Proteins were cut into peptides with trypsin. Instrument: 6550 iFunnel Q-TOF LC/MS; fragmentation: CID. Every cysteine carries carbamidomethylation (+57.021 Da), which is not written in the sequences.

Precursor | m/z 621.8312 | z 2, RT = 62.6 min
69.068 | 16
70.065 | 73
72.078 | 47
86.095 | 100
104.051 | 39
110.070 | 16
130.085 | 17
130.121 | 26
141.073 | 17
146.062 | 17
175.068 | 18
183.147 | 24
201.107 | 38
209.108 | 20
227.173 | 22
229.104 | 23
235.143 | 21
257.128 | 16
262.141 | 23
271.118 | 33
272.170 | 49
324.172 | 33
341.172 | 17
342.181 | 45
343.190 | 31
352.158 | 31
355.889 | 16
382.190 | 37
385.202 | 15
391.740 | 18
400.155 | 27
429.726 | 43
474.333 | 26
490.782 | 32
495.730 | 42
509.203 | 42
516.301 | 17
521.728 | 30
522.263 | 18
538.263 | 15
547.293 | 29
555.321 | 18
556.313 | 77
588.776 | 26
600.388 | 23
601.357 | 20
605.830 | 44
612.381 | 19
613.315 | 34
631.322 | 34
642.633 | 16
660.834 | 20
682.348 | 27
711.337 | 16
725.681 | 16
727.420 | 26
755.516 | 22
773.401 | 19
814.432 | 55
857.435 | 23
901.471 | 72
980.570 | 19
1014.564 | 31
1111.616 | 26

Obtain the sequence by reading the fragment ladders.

The 2+ precursor at m/z 621.8312 corresponds to a neutral mass of 1241.648 Da.

y-ion series, C-terminus onward, starting at 19.018 (water plus a proton):
y2 272.170: +253.152 = a mass that would fit P + R
y 612.381: +340.211 = an open gap
y 727.420: +115.039 = D
y 901.471: +174.051 = a gap consistent with S + S
y 1014.564: +113.093 = L/I
y 1111.616: +97.052 = P
Gap between the last y ion and the whole peptide (MH+): 131.04 = M

The b series goes from the N-terminus, and its starting value is a proton (1.007):
b2 229.104: +228.097 = a mass that would fit D + L/I, or E + V, or M + P, or N + N
b3 342.181: +113.077 = L/I
b 857.435: +515.254 = an open gap
Interval from the last b ion to the full peptide (MH+ less H2O): 367.21 = an open gap

b 857.435 plus y 612.381 differs from the neutral mass plus two protons by 226.15 = a gap consistent with L/I + L/I
b 857.435 plus y 272.170 differs from the neutral mass plus two protons by 114.06 = N

Sequence with mass gaps: MPL[174.051]D[226.15]N[253.152]. L is written for L/I.

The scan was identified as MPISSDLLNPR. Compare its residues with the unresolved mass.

174.051 = SS (calculated 174.064)
226.15 = LL (calculated 226.168)
253.152 = PR (calculated 253.154)
Its calculated mass is 1241.644 Da, and the precursor gives 1241.648.

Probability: 99%
Assignments: Imm-P 70.065; Imm-L/I 86.095; Imm-M 104.051; a2 201.107; internal LL 227.173; b2 229.104; y2 272.170; b3-H2O 324.172; b3 342.181; y10++ 556.313; y5 612.381; precursor-NH3++ 613.315; y6 727.420; y7 814.432; b8 857.435; y8 901.471; y9 1014.564; y10 1111.616